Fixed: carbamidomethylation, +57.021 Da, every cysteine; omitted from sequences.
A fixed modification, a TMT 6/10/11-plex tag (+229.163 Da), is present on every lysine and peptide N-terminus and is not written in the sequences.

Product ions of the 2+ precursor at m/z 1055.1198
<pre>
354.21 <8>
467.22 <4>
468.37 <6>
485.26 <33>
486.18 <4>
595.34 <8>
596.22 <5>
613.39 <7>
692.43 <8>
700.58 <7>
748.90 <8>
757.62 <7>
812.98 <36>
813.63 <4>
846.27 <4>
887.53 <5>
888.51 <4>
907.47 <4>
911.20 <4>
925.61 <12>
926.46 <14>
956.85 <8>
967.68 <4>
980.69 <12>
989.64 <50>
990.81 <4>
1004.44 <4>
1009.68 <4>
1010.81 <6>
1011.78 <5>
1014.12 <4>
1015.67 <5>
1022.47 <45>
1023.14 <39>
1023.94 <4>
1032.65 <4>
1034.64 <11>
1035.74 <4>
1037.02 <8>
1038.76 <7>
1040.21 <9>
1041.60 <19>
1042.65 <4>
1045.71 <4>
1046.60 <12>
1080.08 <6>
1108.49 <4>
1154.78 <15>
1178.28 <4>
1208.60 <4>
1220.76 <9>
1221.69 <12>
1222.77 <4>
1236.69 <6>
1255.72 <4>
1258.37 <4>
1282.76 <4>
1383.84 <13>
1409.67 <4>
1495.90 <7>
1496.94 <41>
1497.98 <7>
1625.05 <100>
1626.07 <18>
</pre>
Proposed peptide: LKPEDITQIQPQQL, 0.99
Modified residues: only the fixed ones
Molecular formula: C89[13C]8H163N21[15N]2O28
Calculated mass: 2108.2247 Da
Precursor mass error: +0.2 ppm
Explained intensity: 57%
Protein: Integrin beta-1 (ITGB1, P05556)
Termini: one end was not made by the enzyme
Stretches of unproven order: L1-K2, P3-E4, P11-Q12
Annotated peaks: 467.22 y4-18; 485.26 y4; 486.18 y4 M+1; 595.34 y5-18; 613.39 y5; 700.58 b2; 748.90 b9(2+); 812.98 b10(2+); 925.61 b12(2+); 926.46 b4; 980.69 b13-18(2+); 989.64 b13(2+); 1041.60 b5; 1042.65 b5 M+1; 1154.78 b6; 1255.72 b7; 1383.84 b8; 1409.67 y12; 1496.94 b9; 1497.98 b9 M+1; 1625.05 b10; 1626.07 b10 M+1

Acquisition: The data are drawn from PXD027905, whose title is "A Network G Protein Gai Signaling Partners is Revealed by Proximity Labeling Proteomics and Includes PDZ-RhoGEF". Sample species: Homo sapiens. Reduction with DTT, chloroacetamide alkylation, trypsin digestion, C18 desalting, TMT10plex labeling, pooled, high-pH reversed-phase fractionation into 8 fractions; nano-LC C18 50 cm, Orbitrap Fusion, multinotch SPS-MS3 quantitation. The digesting enzyme was trypsin. For these measurements the instrument was Orbitrap Fusion and fragmentation was done by CID. Expect fragment mass errors of up to 0.5 m/z.